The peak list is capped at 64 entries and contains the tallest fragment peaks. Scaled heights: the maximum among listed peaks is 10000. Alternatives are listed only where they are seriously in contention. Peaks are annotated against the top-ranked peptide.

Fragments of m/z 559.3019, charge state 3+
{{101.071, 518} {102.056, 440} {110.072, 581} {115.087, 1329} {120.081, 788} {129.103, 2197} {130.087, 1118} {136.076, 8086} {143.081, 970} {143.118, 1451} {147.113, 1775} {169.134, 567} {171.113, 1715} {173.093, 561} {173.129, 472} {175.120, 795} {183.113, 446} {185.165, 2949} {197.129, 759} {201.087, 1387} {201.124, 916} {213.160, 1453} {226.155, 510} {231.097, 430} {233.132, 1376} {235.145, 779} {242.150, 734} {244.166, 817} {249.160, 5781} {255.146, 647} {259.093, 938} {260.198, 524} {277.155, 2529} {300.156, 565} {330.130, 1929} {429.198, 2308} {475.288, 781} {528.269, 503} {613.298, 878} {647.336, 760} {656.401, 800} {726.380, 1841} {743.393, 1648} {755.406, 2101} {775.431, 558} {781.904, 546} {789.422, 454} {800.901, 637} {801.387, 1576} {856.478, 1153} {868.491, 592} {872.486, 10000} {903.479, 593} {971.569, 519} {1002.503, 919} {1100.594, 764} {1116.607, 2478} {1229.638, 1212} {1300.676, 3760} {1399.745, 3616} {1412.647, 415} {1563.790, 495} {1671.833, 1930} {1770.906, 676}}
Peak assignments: 147.113 = y1 | 260.198 = y2 | 475.288 = y4 | 647.336 = y6 | 775.431 = y7 | 872.486 = y8 | 1100.594 = y10 | 1229.638 = y11 | 1300.676 = y12 | 1399.745 = y13 | 781.904 = y14++ | 277.155 = b2 | 129.103 = y1-H2O | 130.087 = y1-NH3 | 249.160 = a2 | 143.118 = internal-VA-CO | 169.134 = internal-VP-CO | 171.113 = internal-VA | 173.093 = internal-AE-CO | 197.129 = internal-VP | 201.087 = internal-AE | 226.155 = internal-PK | 231.097 = internal-EE-CO | 259.093 = internal-EE | 300.156 = internal-VAE | 330.130 = internal-AEE | 429.198 = internal-VAEE | 613.298 = internal-PKGDTN | 102.056 = immonium E | 136.076 = immonium Y
Call: LYVAEEVPKGDTNIK, 99%
Molecular formula: C75H122N18O25 | Theoretical neutral mass: 1674.8829 Da | Matched intensity: 63% | Backbone bonds with an ion: 11 of 14 | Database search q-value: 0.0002 | Protein's organism: Trypanosoma brucei | Measured neutral mass: 1674.884 Da

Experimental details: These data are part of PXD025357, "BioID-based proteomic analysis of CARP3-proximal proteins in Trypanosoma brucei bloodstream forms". The biological source of the sample is Trypanosoma brucei. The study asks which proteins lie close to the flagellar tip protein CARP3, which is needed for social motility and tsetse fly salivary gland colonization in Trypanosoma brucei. Conditions of this sample: material: cells; time: bloodstream form. Digestion: trypsin. The measurements were made on Q Exactive. Multiply charged fragments may be listed at their singly charged m/z, since the data were charge-deconvoluted.